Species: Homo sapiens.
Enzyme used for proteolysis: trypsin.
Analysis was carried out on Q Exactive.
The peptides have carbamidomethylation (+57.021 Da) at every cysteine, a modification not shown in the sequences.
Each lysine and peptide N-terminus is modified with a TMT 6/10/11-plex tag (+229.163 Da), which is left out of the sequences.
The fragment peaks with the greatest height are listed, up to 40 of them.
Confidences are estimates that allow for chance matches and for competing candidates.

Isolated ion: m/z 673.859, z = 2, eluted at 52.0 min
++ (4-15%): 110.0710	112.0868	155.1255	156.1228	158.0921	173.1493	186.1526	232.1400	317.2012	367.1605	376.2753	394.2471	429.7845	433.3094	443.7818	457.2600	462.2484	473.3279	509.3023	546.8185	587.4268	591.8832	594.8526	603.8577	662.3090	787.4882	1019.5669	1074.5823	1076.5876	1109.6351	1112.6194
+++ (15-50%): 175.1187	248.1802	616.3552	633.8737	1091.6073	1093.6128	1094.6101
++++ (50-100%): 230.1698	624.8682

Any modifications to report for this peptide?
The answer is yes: phosphorylation on S3.

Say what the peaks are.
175.1187 → y1
232.1400 → y2
462.2484 → y4
587.4268 → b1
158.0921 → y1-NH3
662.3090 → y6-H3PO4
787.4882 → b3-H3PO4
443.7818 → b4-H3PO4++
509.3023 → b5-H3PO4++
624.8682 → p-H3PO4++
112.0868 → Imm-R-NH3
230.1698 → tag ion

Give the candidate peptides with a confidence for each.
KMS[+79.9663]VMGR
Estimated confidence: 0.99
Other candidates: n/a

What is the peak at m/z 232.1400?
m/z 232.1400 is identified as y2, representing the last 2 residues (GR), charge 1+.